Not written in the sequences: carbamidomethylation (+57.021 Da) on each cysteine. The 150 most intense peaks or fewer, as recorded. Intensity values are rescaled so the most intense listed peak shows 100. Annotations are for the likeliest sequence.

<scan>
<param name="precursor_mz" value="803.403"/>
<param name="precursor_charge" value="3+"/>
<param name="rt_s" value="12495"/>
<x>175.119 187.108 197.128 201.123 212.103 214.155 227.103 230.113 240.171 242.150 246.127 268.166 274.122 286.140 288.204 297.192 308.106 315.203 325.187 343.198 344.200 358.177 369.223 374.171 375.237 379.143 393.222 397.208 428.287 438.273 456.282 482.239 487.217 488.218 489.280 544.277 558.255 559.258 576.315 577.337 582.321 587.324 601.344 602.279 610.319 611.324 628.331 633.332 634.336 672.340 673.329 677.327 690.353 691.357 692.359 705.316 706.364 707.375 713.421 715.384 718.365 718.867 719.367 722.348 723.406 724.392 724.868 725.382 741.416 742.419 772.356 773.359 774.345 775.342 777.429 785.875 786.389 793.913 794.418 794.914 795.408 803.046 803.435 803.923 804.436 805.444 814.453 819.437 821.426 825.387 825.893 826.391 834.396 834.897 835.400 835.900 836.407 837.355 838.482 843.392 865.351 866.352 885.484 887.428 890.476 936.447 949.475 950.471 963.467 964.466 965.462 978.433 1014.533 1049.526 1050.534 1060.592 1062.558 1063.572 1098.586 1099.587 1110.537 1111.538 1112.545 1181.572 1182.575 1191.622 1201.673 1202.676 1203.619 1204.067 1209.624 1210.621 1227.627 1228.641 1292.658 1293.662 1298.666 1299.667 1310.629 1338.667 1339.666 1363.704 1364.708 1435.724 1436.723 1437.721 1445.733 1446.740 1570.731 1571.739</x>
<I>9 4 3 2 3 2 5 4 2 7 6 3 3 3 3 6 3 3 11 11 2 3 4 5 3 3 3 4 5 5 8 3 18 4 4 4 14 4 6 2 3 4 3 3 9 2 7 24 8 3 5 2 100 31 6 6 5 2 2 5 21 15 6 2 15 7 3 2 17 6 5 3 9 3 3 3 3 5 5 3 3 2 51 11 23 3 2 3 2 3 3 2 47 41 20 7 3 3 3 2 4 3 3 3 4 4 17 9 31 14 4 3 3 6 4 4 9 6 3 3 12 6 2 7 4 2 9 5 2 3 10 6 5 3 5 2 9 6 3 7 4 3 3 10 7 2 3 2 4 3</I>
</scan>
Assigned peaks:
y1: 175.119
y2: 288.204
y3: 375.237
y4: 489.280
y5: 576.315
y6: 633.332
y7: 690.353
y9: 963.467
y9 2+: 482.239
y10: 1110.537
y11: 1181.572
y12: 1310.629
y14: 1570.731
y14 2+: 785.875
y15 2+: 834.396
b3: 230.113
b4: 343.198
b5: 456.282
b7: 628.331
b8: 741.416
b11: 1098.586
b12: 1227.627
b13: 1298.666
b14: 1445.733
y7-H2O: 672.340
y7-NH3: 673.329
y15-H2O 2+: 825.387
b3-H2O: 212.103
b4-H2O: 325.187
b5-H2O: 438.273
b7-H2O: 610.319
b8-H2O: 723.406
b12-H2O: 1209.624
a4: 315.203
a5: 428.287
a8: 713.421
internal-SI: 201.123
internal-CI-CO: 246.127
internal-CI: 274.122
internal-IGD: 286.140
internal-FC: 308.106
internal-PPY: 358.177
internal-AFC: 379.143
internal-PPYE: 487.217
internal-PPYEA: 558.255
b4 13C: 344.200
internal-PPYE 13C: 488.218
internal-PPYEA 13C: 559.258
b7-H2O 13C: 611.324
y6 13C: 634.336
y7 13C: 691.357
y7 13C2: 692.359
b8 13C: 742.419
y15-H2O 2+ 13C: 825.893
y15-H2O 2+ 13C2: 826.391
y15 2+ 13C: 834.897
y15 2+ 13C2: 835.400
y15 2+ 13C3: 835.900
y9 13C: 964.466
y9 13C2: 965.462
b11 13C: 1099.587
y10 13C: 1111.538
y10 13C2: 1112.545
y11 13C: 1182.575
b12-H2O 13C: 1210.621
b12 13C: 1228.641
b13 13C: 1299.667
b14 13C: 1446.740
y14 13C: 1571.739
Candidate: AGTIIGDLPPYEAFCIGGSNSIR
Estimated probability: 0.99
Alternative assignments: none in contention
Chemical formula: C106H166N28O34S
Calculated mass: 2407.1842 Da
Explained intensity: 60%
Cleavages seen: 17 of 22
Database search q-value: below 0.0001
Residues whose order the peaks leave open: A1-T3, G6-D7, P10-Y11, C15-I16
Likely also present: QLASGVIDSMLDLSR (2+, m/z 802.92): b2 242.150, y7 821.426, y8 936.447, y9 1049.526, y12 1292.658

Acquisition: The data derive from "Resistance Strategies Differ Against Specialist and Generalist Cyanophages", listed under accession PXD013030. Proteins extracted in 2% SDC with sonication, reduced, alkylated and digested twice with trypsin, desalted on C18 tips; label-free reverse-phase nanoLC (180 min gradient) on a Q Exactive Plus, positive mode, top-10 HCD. Sample conditions: organism: Synechococcus; treatment: cyanophage infection. The digest was prepared with trypsin. Fragmentation method: HCD.